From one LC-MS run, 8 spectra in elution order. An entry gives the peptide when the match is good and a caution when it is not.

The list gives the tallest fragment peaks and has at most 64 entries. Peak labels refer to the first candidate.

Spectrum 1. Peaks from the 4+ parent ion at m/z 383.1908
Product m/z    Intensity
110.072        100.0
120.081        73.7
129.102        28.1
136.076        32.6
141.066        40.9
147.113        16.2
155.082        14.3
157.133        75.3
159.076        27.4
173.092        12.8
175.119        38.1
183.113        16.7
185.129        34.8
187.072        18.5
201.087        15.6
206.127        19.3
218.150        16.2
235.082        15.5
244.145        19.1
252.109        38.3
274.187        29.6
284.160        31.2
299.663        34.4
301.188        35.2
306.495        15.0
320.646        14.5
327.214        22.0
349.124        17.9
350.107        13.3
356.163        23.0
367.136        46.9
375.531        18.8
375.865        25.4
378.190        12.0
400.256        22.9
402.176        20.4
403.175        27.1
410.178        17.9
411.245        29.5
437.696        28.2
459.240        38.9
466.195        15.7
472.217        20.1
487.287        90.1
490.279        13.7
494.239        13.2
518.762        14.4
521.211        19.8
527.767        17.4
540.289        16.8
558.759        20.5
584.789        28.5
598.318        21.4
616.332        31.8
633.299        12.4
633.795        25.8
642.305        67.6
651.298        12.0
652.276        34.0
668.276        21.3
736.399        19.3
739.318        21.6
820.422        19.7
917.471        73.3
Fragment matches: -
ID: none found

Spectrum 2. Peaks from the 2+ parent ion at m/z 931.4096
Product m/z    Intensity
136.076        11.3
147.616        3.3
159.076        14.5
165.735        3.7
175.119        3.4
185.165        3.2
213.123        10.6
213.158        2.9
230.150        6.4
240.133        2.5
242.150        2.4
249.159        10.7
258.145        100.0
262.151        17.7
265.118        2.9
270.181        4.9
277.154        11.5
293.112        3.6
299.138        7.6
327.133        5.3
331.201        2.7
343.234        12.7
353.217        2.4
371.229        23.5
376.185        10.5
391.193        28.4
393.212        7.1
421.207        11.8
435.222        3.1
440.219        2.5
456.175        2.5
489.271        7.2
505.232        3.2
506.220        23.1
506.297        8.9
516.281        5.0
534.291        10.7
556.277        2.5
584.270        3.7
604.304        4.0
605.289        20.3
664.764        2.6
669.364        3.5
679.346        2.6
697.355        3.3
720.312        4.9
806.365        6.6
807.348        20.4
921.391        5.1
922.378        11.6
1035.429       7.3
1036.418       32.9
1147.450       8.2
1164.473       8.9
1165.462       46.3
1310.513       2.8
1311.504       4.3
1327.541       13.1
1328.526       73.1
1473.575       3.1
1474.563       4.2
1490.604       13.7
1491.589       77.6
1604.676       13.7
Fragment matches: 175.119 y1+; 262.151 y2+; 391.193 y3+; 505.232 y4+; 604.304 y5+; 806.365 y7+; 921.391 y8+; 1035.429 y9+; 1164.473 y10+; 1327.541 y11+; 1490.604 y12+; 159.076 b2+; 258.145 b3+; 371.229 b4+; 534.291 b5+; 697.355 b6+; 1147.450 y10-NH3+; 1310.513 y11-NH3+; 1473.575 y12-NH3+; 240.133 b3-H2O+; 353.217 b4-H2O+; 516.281 b5-H2O+; 679.346 b6-H2O+; 230.150 a3+; 343.234 a4+; 506.297 a5+; 669.364 a6+; 270.181 GVI internal; 440.219 IYY internal; 456.175 YYE internal; 136.076 immonium Y
ID: TGVIYYENDSDVNESR picked at isotope +1
P(correct): 0.90
Intensity explained: 43%

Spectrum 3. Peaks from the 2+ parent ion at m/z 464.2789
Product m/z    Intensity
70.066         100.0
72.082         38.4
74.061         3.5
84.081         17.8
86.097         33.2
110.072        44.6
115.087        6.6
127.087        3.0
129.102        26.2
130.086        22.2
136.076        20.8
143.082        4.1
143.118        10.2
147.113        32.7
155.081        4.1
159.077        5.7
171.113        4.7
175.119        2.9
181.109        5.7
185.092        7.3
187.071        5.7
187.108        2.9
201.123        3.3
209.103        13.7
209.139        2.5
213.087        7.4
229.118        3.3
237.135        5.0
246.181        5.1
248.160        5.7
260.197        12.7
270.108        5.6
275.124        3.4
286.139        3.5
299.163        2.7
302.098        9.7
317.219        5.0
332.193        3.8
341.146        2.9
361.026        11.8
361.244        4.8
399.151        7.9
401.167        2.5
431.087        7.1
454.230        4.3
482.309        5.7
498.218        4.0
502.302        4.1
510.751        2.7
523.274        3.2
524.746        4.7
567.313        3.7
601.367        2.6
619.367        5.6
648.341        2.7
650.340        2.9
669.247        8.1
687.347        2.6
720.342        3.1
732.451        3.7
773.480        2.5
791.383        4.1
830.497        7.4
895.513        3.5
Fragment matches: 147.113 y1+; 248.160 y2+; 361.244 y3+; 773.480 y7+; 830.497 y8+; 155.081 b2+; 270.108 b3+; 341.146 b4+; 454.230 b5+; 567.313 b6+; 129.102 y1-H2O+; 130.086 y1-NH3+; 127.087 a2+; 70.066 immonium P; 74.061 immonium T; 84.081 immonium K-NH3; 86.097 immonium L/I
ID: PGDALILTK
P(correct): 0.90
Intensity explained: 46%

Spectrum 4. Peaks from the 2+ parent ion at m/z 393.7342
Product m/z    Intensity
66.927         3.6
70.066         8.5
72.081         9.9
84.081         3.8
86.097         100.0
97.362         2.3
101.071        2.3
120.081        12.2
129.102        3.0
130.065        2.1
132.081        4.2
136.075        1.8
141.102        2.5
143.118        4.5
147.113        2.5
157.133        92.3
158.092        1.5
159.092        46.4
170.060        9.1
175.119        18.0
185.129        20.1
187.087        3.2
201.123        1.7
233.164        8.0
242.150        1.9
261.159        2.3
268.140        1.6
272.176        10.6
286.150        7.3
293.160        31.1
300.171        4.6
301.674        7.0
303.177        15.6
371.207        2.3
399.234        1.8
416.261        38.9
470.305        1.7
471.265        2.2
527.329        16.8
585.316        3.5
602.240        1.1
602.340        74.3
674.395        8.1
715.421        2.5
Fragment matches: 175.119 y1+; 602.340 y5+; 301.674 y5++; 715.421 y6+; 185.129 b2+; 242.150 b3+; 158.092 y1-NH3+; 585.316 y5-NH3+; 293.160 y5-NH3++; 157.133 a2+; 272.176 WL-CO internal; 300.171 WL internal; 371.207 AWL internal; 86.097 immonium L/I; 159.092 immonium W
ID: ALGAWLR
P(correct): 0.30

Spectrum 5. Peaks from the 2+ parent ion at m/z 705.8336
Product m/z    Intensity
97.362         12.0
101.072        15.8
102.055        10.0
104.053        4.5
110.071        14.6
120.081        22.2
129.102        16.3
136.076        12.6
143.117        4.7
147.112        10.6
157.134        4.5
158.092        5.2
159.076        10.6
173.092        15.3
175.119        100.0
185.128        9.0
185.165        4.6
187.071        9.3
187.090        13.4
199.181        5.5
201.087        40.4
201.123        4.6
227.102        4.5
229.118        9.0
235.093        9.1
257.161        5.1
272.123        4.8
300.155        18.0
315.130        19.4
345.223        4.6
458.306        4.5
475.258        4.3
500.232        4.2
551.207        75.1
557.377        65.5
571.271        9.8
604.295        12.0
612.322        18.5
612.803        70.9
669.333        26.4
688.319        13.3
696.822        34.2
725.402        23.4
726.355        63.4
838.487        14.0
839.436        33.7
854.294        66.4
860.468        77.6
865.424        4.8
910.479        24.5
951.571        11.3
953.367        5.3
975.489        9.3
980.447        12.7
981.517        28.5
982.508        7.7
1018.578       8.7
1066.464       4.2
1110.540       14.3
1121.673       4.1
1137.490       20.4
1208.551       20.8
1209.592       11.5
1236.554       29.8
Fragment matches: -
ID: no reliable match

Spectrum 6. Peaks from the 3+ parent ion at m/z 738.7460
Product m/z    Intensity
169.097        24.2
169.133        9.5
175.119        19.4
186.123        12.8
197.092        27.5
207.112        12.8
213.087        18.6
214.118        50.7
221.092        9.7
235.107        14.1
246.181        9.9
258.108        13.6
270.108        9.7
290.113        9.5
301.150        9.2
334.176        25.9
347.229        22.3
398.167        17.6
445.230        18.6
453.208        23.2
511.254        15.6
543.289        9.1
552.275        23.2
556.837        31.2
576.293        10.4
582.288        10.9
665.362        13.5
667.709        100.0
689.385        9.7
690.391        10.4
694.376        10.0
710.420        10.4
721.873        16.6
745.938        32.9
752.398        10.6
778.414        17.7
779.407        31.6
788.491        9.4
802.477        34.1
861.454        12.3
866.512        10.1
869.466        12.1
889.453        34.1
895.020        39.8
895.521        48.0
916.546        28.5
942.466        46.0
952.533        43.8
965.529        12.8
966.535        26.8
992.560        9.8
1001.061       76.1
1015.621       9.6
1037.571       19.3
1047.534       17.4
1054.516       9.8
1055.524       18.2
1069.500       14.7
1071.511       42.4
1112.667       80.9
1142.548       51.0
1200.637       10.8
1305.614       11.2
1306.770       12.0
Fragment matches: -
ID: unknown

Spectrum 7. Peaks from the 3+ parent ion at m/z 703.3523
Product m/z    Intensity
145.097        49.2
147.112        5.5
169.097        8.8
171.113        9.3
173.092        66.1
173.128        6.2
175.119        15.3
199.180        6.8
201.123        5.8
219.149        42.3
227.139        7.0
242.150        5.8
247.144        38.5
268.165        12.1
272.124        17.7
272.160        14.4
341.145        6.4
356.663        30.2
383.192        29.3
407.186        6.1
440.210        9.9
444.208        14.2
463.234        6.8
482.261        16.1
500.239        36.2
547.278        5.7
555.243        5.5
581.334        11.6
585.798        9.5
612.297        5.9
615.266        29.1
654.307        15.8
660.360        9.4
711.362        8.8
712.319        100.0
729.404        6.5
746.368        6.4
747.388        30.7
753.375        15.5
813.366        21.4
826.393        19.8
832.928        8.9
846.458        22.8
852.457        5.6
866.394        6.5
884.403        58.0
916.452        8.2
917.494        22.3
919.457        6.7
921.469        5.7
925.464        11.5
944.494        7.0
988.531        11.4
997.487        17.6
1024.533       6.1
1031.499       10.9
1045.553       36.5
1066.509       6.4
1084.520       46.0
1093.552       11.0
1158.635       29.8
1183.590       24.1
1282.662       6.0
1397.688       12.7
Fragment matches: -
ID: not identified
Several fragments fit a peptide of similar m/z: FVLGAAVSGVEVEK [z=2] - 147.112 y1+; 247.144 b2+; 660.360 y6+; 747.388 y7+; 846.458 y8+; 917.494 y9+; 988.531 y10+; 1045.553 y11+; 1158.635 y12+

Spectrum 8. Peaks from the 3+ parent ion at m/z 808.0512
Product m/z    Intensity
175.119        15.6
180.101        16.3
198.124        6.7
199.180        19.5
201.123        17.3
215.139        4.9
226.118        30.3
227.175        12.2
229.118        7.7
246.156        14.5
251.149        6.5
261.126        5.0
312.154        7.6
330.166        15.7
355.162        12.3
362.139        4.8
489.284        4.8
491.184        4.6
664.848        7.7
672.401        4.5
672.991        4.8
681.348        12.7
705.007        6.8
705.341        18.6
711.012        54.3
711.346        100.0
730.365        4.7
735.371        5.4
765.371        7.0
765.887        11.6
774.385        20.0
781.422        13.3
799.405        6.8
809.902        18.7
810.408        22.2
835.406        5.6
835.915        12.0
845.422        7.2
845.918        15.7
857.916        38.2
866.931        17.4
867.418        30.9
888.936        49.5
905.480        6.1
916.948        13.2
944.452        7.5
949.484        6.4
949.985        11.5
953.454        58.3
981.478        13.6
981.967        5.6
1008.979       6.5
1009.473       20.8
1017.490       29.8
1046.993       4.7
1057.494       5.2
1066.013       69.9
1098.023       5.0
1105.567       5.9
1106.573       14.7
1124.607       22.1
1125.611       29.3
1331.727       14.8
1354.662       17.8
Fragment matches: -
ID: no confident match

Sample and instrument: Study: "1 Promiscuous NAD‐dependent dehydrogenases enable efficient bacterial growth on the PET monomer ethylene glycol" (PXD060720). The sample under study is from Paracoccus denitrificans SD1. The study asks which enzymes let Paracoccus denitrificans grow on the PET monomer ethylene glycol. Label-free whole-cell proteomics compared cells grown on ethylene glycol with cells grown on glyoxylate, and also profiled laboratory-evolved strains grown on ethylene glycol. Recorded for this sample: material: cells. Protein digestion was performed with trypsin. Note that the data were acquired on Orbitrap Exploris 480 with HCD fragmentation.